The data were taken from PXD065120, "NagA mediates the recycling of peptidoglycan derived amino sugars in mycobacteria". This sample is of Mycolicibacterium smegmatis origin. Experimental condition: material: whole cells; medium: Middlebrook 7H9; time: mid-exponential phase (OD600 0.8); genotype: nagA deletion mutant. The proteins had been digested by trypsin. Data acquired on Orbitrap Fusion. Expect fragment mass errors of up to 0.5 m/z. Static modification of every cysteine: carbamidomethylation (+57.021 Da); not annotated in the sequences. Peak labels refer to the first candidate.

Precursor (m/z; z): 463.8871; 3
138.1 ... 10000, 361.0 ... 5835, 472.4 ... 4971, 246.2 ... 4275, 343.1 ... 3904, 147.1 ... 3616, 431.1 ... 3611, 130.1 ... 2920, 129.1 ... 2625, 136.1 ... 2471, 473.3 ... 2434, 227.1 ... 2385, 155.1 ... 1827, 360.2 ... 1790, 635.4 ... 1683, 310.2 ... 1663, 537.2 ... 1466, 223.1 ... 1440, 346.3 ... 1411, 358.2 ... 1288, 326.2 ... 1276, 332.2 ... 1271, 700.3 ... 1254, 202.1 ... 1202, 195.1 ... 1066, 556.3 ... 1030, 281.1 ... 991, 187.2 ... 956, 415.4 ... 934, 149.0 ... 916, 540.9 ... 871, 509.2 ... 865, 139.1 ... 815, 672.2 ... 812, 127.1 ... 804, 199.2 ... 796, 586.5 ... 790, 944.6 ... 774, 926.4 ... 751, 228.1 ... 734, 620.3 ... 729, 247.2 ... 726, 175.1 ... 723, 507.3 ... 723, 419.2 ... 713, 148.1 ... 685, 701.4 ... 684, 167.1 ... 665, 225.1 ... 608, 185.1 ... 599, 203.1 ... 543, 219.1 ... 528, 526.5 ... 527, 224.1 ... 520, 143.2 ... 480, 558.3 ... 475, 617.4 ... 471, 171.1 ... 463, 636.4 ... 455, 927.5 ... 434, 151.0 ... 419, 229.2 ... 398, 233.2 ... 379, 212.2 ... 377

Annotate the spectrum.
y1 147.1, y2 246.2, y4 472.4, y5 635.4, y7++ 415.4, y8 944.6, y11++ 586.5, b2 219.1, b6++ 281.1, y1-H2O 129.1, y1-NH3 130.1, y3-NH3 358.2, y5-H2O 617.4, y8-H2O 926.4, immonium Y 136.1, y5 isotope 636.4

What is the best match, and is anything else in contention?
- AM[Oxidation]GGIDGHYPEVK (prob. 0.99)